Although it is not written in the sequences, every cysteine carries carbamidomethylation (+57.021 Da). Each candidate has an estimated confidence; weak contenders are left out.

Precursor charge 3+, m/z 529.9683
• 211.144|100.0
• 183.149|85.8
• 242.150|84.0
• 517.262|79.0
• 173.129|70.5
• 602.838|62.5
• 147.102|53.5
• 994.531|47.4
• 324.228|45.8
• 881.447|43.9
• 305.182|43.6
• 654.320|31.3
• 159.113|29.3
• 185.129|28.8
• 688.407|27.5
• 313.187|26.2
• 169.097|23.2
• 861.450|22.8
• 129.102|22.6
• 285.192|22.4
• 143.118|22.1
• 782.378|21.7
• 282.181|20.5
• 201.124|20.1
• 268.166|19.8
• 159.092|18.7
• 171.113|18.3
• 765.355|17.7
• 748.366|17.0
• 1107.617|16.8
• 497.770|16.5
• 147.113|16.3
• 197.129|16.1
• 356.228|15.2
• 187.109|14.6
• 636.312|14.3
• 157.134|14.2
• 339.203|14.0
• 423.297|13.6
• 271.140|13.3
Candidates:
1. AGLAAPLLVQHPDTGK 0.99
Monoisotopic mass: 1586.8780 Da | Matched intensity: 74% | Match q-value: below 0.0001 | Protein's organism: Chlamydomonas reinhardtii
Fragment matches: 129.10 (y1-H2O); 143.12 (internal-GL-CO); 147.11 (y1); 157.13 (internal-LA-CO); 169.10 (internal-AP); 171.11 (internal-GL); 183.15 (internal-PL-CO); 185.13 (internal-LA); 187.11 (y2-NH3); 211.14 (internal-PL); 242.15 (b3); 282.18 (internal-APL); 285.19 (a4); 305.18 (y3); 313.19 (b4); 324.23 (internal-PLL); 423.30 (internal-PLLV); 497.77 (y9^2+); 517.26 (y5); 602.84 (y11^2+); 636.31 (y6-H2O); 654.32 (y6); 765.36 (y7-NH3); 782.38 (y7); 881.45 (y8); 994.53 (y9); 1107.62 (y10)

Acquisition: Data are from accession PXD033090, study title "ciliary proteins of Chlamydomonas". Sampled organism(s): Chlamydomonas reinhardtii. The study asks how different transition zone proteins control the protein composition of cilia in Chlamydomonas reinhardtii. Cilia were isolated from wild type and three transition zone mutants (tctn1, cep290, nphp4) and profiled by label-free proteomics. The proteins had been digested by trypsin. Note that the data were acquired on Q Exactive HF with HCD fragmentation.